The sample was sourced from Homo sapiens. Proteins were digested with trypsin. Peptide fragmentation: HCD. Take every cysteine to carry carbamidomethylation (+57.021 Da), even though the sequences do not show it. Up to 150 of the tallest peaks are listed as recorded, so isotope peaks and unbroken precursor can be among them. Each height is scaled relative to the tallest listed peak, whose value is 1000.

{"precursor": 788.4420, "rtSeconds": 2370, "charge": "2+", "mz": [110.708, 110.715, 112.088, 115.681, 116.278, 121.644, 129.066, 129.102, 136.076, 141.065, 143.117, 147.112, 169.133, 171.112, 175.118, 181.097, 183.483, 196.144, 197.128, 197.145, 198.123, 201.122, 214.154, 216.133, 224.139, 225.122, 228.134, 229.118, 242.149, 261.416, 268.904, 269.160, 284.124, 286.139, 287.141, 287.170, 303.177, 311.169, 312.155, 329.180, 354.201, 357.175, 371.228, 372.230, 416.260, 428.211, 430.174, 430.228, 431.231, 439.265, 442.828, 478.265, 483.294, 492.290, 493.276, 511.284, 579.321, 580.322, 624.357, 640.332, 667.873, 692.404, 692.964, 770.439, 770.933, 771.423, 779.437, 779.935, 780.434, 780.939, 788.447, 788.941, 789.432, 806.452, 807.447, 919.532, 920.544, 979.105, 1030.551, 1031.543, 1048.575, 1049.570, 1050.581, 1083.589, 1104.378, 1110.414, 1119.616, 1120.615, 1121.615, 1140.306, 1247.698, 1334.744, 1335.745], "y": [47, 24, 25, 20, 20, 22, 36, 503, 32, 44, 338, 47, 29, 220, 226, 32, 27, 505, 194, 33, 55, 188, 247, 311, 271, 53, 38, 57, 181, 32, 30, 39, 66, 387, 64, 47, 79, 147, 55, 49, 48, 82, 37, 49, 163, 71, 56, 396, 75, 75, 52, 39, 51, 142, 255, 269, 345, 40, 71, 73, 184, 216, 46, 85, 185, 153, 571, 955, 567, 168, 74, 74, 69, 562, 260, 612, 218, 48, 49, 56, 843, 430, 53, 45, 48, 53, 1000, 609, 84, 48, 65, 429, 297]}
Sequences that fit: {"QLSKAEINLYLQR": 0.99}
Modified residues: none | Chemical formula: C70H118N20O21 | Explained intensity: 69% | Backbone bonds with an ion: 11 of 12 | Order not fixed by the main ion series: Q1-L2
Ion assignments: 136.076 imm Y; 175.118 y1; 198.123 internal SK-H2O; 201.122 internal LS; 214.154 a2; 216.133 internal SK; 224.139 b2-H2O; 225.122 b2-NH3; 228.134 internal IN; 242.149 b2; 269.160 internal SKA-H2O; 287.170 internal SKA; 303.177 y2; 311.169 b3-H2O; 312.155 b3-NH3; 329.180 b3; 357.175 internal EIN; 416.260 y3; 428.211 internal AEIN; 439.265 b4-H2O; 511.284 b5-NH3; 579.321 y4; 580.322 y4 isotope; 624.357 y10++; 640.332 b6-NH3; 667.873 y11++; 692.404 y5; 770.439 b7; 779.437 precursor-H2O++; 779.935 precursor-NH3++; 780.434 precursor-NH3++ isotope; 780.939 precursor-NH3++ 2nd isotope; 788.447 precursor++; 806.452 y6; 919.532 y7; 920.544 y7 isotope; 1031.543 y8-NH3; 1048.575 y8; 1049.570 y8 isotope; 1050.581 y8 2nd isotope; 1119.616 y9; 1120.615 y9 isotope; 1121.615 y9 2nd isotope; 1247.698 y10; 1334.744 y11; 1335.745 y11 isotope